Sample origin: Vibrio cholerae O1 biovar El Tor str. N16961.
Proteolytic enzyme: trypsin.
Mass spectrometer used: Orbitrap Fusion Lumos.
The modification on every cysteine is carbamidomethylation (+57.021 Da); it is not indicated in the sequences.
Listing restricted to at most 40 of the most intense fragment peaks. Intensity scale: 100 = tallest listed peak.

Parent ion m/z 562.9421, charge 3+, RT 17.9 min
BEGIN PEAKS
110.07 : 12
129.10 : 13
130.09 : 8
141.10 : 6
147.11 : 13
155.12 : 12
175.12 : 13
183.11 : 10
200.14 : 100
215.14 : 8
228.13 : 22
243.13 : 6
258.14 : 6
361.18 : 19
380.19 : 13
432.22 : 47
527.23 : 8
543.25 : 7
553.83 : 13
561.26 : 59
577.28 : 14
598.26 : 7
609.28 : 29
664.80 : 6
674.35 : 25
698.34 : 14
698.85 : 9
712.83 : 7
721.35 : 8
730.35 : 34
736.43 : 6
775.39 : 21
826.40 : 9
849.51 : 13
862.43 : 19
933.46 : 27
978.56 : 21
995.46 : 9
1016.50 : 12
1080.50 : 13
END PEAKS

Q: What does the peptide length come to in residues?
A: A total of 15 residues.

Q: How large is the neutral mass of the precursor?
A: First m/z − 1.00728, then × 3: 1685.804 Da.

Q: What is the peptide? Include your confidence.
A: NILEHM(+15.99)ASTLEAGER 99%

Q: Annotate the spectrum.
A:
y(1): 175.12
y(3): 361.18
y(4): 432.22
y(5): 561.26
y(6): 674.35
y(7): 775.39
y(8): 862.43
y(9): 933.46
y(10): 1080.50
y(11)++: 609.28
y(13)++: 730.35
b(2): 228.13
y(5)-H2O: 543.25
y(10)-CH4SO: 1016.50
y(11)-CH4SO++: 577.28
y(12)-H2O++: 664.80
b(9)-H2O: 995.46
a(2): 200.14
internal-TL: 215.14
internal-LE: 243.13
internal-LEH: 380.19
internal-LEHM(+15.99): 527.23
imm. H: 110.07

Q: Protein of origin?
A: Integration host factor subunit beta (ihfB, Q9KQT4), residues 28 to 42.

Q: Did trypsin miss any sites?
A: None.

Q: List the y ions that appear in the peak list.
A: y1, y3, y4, y5, y6, y7, y8, y9, y10, y11 and y13.